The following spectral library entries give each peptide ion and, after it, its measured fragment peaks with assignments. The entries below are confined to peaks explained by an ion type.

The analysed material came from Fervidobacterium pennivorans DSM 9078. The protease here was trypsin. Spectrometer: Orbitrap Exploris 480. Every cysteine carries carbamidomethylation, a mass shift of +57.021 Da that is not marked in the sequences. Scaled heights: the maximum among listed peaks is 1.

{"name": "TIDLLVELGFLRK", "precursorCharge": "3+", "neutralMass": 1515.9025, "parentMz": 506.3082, "mz": [120.080,129.102,130.086,143.117,147.112,171.112,185.164,187.143,197.128,199.179,201.123,213.159,215.138,227.174,229.117,243.134,261.158,303.213,310.697,312.154,330.165,342.201,367.238,416.296,422.754,425.237,431.760,441.266,443.250,455.284,481.292,537.837,556.328,563.366,594.378,620.384,651.895,733.468,844.508,845.492,862.511,944.555,961.577,1074.665], "h": [0.12,0.07,0.02,0.05,0.03,0.01,0.08,1.00,0.02,0.03,0.24,0.05,0.11,0.05,0.36,0.01,0.01,0.02,0.01,0.01,0.06,0.23,0.02,0.02,0.02,0.02,0.02,0.03,0.02,0.01,0.04,0.04,0.01,0.04,0.02,0.24,0.05,0.21,0.03,0.03,0.35,0.01,0.22,0.07], "ann": ["immonium F","y1-H2O","y1-NH3","internal LG-CO","y1","internal LG","internal LV-CO","a2","b2-H2O","internal LL-CO","internal ID-CO","internal LV","b2","internal LL","internal ID","internal EL","internal FL","y2","y5++","b3-H2O","b3","internal IDL","y6++","y3","y7-H2O++","b4-H2O","y7++","internal DLLV","b4","internal IDLL","y8++","y9++","b5","y4","y10++","y5","y11++","y6","y7-H2O","y7-NH3","y7","y8-NH3","y8","y9"]}
How sure: 99%

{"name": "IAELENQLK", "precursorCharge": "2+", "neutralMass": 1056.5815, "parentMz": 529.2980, "mz": [129.102,130.086,147.113,157.134,185.128,260.197,314.175,371.230,502.300,613.332,631.342,744.419,855.457,873.469,911.490,927.483], "h": [1.00,0.27,0.40,0.51,0.45,0.07,0.10,0.05,0.14,0.05,0.15,0.33,0.12,0.43,0.04,0.04], "ann": ["y1-H2O","y1-NH3","y1","a2","b2","y2","b3","y3-NH3","y4","y5-H2O","y5","y6","y7-H2O","y7","b8","y8-NH3"]}
How sure: 99%

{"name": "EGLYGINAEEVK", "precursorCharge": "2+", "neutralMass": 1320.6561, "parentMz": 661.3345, "mz": [129.102,130.086,136.076,143.118,147.113,158.092,159.076,169.061,171.113,186.087,187.071,200.139,201.087,221.092,228.134,246.181,249.160,272.160,277.154,282.144,285.158,297.119,300.155,315.129,330.129,334.178,356.192,375.224,391.196,444.170,445.209,486.256,502.228,504.270,511.758,575.303,689.345,802.429,842.428,859.451,1005.496,1022.514], "h": [0.35,0.08,1.00,0.07,0.16,0.02,0.04,0.13,0.03,0.06,0.50,0.21,0.03,0.05,0.09,0.11,0.10,0.05,0.05,0.06,0.03,0.02,0.20,0.05,0.03,0.03,0.03,0.07,0.02,0.08,0.08,0.03,0.10,0.08,0.02,0.12,0.35,0.15,0.03,0.78,0.02,0.42], "ann": ["y1-H2O","y1-NH3","immonium Y","internal GL-CO","y1","internal NA-CO","a2","b2-H2O","internal GL","internal NA","b2","internal IN-CO","internal AE","internal YG","internal IN","y2","internal LY-CO","a3","internal LY","b3-H2O","internal GIN","internal NAE-H2O","b3","internal NAE","internal AEE","internal GLY","internal GINA","y3","internal GLYG","internal NAEE","b4-H2O","y4-H2O","b5-H2O","y4","y9++","y5","y6","y7","y8-NH3","y8","y9-NH3","y9"]}
How sure: 99%